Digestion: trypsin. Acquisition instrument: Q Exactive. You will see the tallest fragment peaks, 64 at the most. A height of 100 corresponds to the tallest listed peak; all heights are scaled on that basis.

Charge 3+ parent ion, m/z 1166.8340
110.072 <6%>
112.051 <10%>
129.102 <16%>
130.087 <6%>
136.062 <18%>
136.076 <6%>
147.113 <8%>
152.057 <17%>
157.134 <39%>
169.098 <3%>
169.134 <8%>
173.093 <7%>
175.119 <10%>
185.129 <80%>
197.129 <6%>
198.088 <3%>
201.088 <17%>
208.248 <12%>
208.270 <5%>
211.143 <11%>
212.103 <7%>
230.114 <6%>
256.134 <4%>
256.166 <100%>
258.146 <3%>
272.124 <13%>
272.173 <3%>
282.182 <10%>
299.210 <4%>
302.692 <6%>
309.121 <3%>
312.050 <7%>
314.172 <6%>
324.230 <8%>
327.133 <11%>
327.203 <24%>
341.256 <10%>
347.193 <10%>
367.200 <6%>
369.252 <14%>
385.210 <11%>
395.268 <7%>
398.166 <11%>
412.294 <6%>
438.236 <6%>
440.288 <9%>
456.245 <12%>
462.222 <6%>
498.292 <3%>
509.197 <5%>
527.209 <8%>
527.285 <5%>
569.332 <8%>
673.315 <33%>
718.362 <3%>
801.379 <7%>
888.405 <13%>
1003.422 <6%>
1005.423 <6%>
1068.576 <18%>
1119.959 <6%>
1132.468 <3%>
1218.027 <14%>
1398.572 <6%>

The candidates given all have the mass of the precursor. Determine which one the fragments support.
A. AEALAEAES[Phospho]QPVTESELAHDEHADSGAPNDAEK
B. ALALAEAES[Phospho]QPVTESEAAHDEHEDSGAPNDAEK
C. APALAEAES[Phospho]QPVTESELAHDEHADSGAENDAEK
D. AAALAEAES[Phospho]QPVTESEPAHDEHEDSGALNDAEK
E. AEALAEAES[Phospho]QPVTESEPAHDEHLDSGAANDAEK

Answer: B
b and y ions matched in the spectrum: 11 for A, 16 for B, 4 for C, 5 for D and 7 for E.

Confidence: confident
Explained peaks: 110.072 -> immonium H; 129.102 -> y1-H2O; 130.087 -> y1-NH3; 147.113 -> y1; 157.134 -> a2; 169.098 -> internal AP; 169.134 -> internal PV-CO; 173.093 -> internal AE-CO; 185.129 -> b2; 197.129 -> internal PV; 201.088 -> internal AE; 212.103 -> internal PN; 256.166 -> b3; 258.146 -> y2-H2O; 272.124 -> internal AEA; 314.172 -> internal LAE; 327.133 -> internal PND; 341.256 -> a4; 347.193 -> y3; 369.252 -> b4; 385.210 -> internal ALAE; 398.166 -> internal APND; 412.294 -> a5; 440.288 -> b5; 462.222 -> y4; 527.209 -> internal PNDAE; 569.332 -> b6; 673.315 -> y6; 801.379 -> y8; 888.405 -> y9; 1003.422 -> y10; 1119.959 -> y21++; 1132.468 -> y11; 1218.027 -> y23++; 1398.572 -> y13